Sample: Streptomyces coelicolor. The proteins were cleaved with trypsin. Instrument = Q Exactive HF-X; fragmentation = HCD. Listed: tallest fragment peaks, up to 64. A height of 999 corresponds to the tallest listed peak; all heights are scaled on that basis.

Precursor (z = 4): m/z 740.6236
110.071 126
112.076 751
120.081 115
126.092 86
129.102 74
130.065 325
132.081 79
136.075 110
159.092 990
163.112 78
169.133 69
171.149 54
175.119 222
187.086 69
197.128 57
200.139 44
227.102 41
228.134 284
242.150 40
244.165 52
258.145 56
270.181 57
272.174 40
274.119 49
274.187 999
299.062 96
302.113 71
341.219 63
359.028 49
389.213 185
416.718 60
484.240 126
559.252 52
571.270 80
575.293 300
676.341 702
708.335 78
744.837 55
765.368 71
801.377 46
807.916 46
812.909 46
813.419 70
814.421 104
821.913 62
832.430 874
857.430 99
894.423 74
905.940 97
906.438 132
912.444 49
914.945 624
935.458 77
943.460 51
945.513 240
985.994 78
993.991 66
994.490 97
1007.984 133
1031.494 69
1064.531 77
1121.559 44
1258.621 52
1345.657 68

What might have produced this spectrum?
GGLLNEDVHSVHSPSLADWLK(fo)TWDVR - 0.90

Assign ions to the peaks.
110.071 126 imm H
112.076 751 unassigned
120.081 115 unassigned
126.092 86 unassigned
129.102 74 unassigned
130.065 325 unassigned
132.081 79 unassigned
136.075 110 unassigned
159.092 990 imm W
163.112 78 unassigned
169.133 69 unassigned
171.149 54 unassigned
175.119 222 y1
187.086 69 unassigned
197.128 57 unassigned
200.139 44 a3
227.102 41 unassigned
228.134 284 b3
242.150 40 unassigned
244.165 52 unassigned
258.145 56 internal K(fo)T
270.181 57 internal LK(fo)
272.174 40 unassigned
274.119 49 internal DW-CO
274.187 999 y2
299.062 96 unassigned
302.113 71 internal DW
341.219 63 b4
359.028 49 unassigned
389.213 185 y3
416.718 60 y6^2
484.240 126 internal PSLAD
559.252 52 internal K(fo)TWD
571.270 80 unassigned
575.293 300 y4
676.341 702 y5
708.335 78 unassigned
744.837 55 unassigned
765.368 71 b15^2
801.377 46 unassigned
807.916 46 y13^2
812.909 46 b16-H2O^2
813.419 70 unassigned
814.421 104 y6-H2O
821.913 62 b16^2
832.430 874 y6
857.430 99 b17^2
894.423 74 unassigned
905.940 97 b18-H2O^2
906.438 132 b18-NH3^2
912.444 49 unassigned
914.945 624 b18^2
935.458 77 b9
943.460 51 unassigned
945.513 240 y7
985.994 78 unassigned
993.991 66 unassigned
994.490 97 unassigned
1007.984 133 b19^2
1031.494 69 unassigned
1064.531 77 b20^2
1121.559 44 b11
1258.621 52 b12
1345.657 68 b13